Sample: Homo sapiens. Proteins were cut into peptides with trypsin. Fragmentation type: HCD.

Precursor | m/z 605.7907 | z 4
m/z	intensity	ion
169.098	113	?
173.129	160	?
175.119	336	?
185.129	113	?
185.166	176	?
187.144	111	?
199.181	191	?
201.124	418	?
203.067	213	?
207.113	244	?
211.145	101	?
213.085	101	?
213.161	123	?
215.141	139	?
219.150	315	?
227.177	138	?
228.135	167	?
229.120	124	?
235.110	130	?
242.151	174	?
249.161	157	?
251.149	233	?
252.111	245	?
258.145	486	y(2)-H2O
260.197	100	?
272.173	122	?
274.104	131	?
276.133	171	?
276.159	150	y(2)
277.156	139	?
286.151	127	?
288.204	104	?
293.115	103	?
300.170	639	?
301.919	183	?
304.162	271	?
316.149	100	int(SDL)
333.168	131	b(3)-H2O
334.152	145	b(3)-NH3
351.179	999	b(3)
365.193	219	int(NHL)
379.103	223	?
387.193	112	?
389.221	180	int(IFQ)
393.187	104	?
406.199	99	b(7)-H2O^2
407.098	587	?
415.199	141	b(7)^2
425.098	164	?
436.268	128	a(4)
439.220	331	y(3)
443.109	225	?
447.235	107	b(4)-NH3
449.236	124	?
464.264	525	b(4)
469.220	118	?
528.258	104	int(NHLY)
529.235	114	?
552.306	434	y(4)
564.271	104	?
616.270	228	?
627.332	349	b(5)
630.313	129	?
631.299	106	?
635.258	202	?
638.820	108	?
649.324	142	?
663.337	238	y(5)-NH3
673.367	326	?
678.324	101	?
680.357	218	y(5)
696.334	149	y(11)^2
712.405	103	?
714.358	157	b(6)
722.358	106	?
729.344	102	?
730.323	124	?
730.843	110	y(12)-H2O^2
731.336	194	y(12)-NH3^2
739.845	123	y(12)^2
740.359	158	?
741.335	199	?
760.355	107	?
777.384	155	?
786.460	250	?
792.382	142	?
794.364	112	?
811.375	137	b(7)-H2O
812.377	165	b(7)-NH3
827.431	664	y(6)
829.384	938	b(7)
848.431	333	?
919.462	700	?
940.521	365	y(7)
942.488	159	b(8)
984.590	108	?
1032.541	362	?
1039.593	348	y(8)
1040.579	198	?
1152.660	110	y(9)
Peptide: VNHLYSDLSDALVIFQLYEK and an iron(III) ion in place of three protons (+52.911 Da), position not fixed by the fragments
Estimated confidence: fairly confident
Source protein: Plastin-2 (LCP1, P13796)
Residues: 413-432
Taxon: Homo sapiens